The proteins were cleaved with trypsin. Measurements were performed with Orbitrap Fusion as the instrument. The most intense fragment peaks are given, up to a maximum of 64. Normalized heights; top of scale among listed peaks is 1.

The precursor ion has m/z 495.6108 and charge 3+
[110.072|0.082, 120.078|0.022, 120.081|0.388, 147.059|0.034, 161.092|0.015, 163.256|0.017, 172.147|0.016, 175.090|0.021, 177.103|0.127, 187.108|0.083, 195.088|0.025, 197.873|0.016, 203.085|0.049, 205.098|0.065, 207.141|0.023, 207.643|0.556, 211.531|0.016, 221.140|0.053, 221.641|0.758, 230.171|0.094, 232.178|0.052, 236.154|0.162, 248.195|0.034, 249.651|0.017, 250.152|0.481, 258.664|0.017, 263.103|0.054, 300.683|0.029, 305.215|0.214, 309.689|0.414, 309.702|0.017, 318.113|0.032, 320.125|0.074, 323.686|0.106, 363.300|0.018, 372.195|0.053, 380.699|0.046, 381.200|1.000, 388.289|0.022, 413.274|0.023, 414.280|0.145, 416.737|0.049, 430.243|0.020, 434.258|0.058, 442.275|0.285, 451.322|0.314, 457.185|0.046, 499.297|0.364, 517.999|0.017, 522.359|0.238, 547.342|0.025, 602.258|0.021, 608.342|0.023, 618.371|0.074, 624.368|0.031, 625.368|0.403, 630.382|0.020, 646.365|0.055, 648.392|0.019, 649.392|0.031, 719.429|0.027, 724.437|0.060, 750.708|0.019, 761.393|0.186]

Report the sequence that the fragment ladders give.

Given a precursor m/z of 495.6108 and a charge of 3+, the neutral mass equals 1483.811 Da.

y ladder as read from the C-terminus, with water plus a proton (19.018) as the base:
y1 451.322: +432.304 = K(+304.21)
y2 522.359: +71.037 = A
y3 625.368: +103.009 = C
y4 724.437: +99.069 = V
End of the y ladder to MH+: 760.38 = a gap, not read here

Start at 1.007 (a proton) and follow the b series from the N-terminus:
b1 442.275: +441.268 = H with the terminal +304.21
b2 499.297: +57.022 = G
b3 646.365: +147.068 = F
b4 761.393: +115.028 = D

The peptide assignment is (+304.21)-HGFDVCAK(+304.21), for which the calculated mass is 1483.810 Da.

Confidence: 99%
Explained peaks: imm(H) at 110.072 | imm(F) at 120.081 | int VC-CO at 175.090 | int GF-CO at 177.103 | int VC at 203.085 | int GF at 205.098 | b1^2 at 221.641 | b2^2 at 250.152 | int FD at 263.103 | cleaved tag at 305.215 | int DVC at 318.113 | int GFD at 320.125 | b3^2 at 323.686 | b4-H2O^2 at 372.195 | b4^2 at 381.200 | a1 at 414.280 | b1 at 442.275 | y1 at 451.322 | b2 at 499.297 | y2 at 522.359 | y3-NH3 at 608.342 | a3 at 618.371 | y3 at 625.368 | b3 at 646.365 | y4 at 724.437 | b4 at 761.393